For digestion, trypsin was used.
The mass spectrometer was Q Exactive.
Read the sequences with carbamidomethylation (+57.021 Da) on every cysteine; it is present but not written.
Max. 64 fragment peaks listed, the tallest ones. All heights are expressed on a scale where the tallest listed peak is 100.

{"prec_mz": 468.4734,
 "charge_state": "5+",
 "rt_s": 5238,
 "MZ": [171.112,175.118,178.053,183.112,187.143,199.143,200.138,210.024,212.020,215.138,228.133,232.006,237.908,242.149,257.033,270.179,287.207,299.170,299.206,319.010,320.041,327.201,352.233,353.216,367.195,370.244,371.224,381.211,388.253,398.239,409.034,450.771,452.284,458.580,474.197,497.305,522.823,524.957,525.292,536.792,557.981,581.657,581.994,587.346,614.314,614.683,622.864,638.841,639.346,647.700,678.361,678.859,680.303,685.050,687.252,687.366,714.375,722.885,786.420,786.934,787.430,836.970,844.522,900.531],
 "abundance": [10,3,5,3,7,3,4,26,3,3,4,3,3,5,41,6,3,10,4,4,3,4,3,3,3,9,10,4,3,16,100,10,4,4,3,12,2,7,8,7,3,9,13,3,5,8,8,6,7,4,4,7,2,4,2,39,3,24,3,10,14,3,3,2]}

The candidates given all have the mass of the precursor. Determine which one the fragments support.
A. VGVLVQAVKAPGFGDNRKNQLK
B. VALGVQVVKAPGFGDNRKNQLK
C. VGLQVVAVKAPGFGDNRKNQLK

C
How many b and y ions does each candidate match? 12 for A, 12 for B and 17 for C.

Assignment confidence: near certain, 99%
Matched peaks: y3+ (388.25), y7+ (900.53), y7++ (450.77), y9++ (536.79), y11++ (638.84), y12++ (687.37), y12+++ (458.58), y13++ (722.89), y14++ (786.93), y14+++ (524.96), y15+++ (557.98), y16+++ (581.66), y17+++ (614.68), y18+++ (647.70), b3+ (270.18), b4+ (398.24), b5+ (497.31), y3-H2O+ (370.24), y3-NH3+ (371.22), y12-H2O++ (678.36), y12-NH3++ (678.86), y13-NH3++ (714.38), b4-NH3+ (381.21), b11-H2O++ (522.82), int GLQ (299.17), int AVK (299.21), int QVV (327.20), int PGFGD (474.20), y14+++ isotope (525.29), y16+++ isotope (581.99), y11++ isotope (639.35), y14++ isotope (787.43)